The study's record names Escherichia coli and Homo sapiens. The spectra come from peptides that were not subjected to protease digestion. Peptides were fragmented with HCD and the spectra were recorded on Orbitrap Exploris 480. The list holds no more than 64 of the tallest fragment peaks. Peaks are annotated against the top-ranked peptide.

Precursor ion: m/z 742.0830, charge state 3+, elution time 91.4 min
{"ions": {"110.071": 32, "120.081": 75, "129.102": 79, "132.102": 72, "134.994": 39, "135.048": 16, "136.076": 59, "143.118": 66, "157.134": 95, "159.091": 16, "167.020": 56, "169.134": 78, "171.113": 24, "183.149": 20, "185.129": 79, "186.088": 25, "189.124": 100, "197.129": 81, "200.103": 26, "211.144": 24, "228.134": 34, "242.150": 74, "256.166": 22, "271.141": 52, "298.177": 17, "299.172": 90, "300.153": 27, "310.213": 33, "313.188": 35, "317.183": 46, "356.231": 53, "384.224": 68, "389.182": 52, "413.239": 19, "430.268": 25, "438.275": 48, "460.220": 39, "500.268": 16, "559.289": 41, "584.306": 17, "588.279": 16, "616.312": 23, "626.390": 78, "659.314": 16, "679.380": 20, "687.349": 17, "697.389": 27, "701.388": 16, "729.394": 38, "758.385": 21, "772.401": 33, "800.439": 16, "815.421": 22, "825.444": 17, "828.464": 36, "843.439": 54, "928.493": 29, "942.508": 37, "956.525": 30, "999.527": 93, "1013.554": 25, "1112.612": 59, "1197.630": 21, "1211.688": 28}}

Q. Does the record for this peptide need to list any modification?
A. No.

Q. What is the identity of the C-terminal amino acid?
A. L/I, that is, leucine or isoleucine.

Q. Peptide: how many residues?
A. Its length is 23 residues.

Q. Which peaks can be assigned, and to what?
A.
- y(2), 189.124
- a(2), 157.134
- b(11), 999.527
- y(3)-H2O, 299.172
- b(2), 185.129
- y(6), 626.390
- internal LAG, 242.150
- y(1), 132.102
- b(5), 384.224
- imm. Y, 136.076
- b(12), 1112.612
- b(9), 843.439
- a(5), 356.231
- internal PYQ, 389.182
- internal PVLQ, 438.275
- y(3), 317.183
- internal PYQAV, 559.289
- internal APYQ, 460.220
- b(10), 942.508
- b(4), 313.188
- internal AVG, 228.134
- internal PVL, 310.213
- b(8), 772.401
- b(13), 1211.688
- y(3)-NH3, 300.153
- internal AGA, 200.103
- y(4), 430.268
- y(2)-H2O, 171.113
- internal PYQAVG, 616.312
- b(3), 256.166
- y(4)-NH3, 413.239
- internal TPV, 298.177

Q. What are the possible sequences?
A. ALAGAPYQAVGLVQGTTPVLQGL
Est. probability: 99%

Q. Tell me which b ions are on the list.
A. b2, b3, b4, b5, b8, b9, b10, b11, b12 and b13.

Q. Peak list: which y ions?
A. y1, y2, y3, y4 and y6.

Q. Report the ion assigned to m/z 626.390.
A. The signal at m/z 626.390 is annotated y(6): the last 6 residues (PVLQGL), charge 1+.

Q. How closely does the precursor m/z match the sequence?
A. Calculated m/z 742.0827 implies an error of +0.4 ppm.